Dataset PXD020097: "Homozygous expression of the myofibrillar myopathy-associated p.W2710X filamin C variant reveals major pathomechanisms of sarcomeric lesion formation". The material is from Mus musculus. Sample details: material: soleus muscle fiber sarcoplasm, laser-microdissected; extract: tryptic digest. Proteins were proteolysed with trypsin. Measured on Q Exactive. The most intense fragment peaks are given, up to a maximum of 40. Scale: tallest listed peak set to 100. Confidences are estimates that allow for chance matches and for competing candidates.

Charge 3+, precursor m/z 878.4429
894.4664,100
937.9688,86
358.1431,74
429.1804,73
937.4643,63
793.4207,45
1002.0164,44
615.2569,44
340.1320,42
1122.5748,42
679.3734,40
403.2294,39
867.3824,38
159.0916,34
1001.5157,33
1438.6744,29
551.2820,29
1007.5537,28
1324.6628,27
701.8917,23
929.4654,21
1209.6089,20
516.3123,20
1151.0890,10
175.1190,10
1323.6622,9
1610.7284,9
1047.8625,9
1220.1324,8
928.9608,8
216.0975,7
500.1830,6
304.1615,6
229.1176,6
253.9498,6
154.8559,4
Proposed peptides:
- C(+57.02)TLAWKPPLQDGGSDITNYIVER: 99%
Calculated mass: 2632.2955 Da; Error: +4.3 ppm; Explained intensity: 64%; Protein's organism: Mus musculus; Residues the ladder does not order: C1-W5, P7-Q10
Fragment matches:
- 159.0916: Imm-W
- 175.1190: y1
- 216.0975: int. TN
- 229.1176: int. DI
- 304.1615: y2
- 403.2294: y3
- 516.3123: y4
- 551.2820: int. PPLQD
- 679.3734: y5
- 793.4207: y6
- 894.4664: y7
- 928.9608: y17-17^2+
- 937.4643: y17^2+
- 937.9688: y17^2+ iso1
- 1001.5157: y18^2+
- 1002.0164: y18^2+ iso1
- 1007.5537: y8
- 1122.5748: y9
- 1209.6089: y10
- 1323.6622: y12
- 1438.6744: y13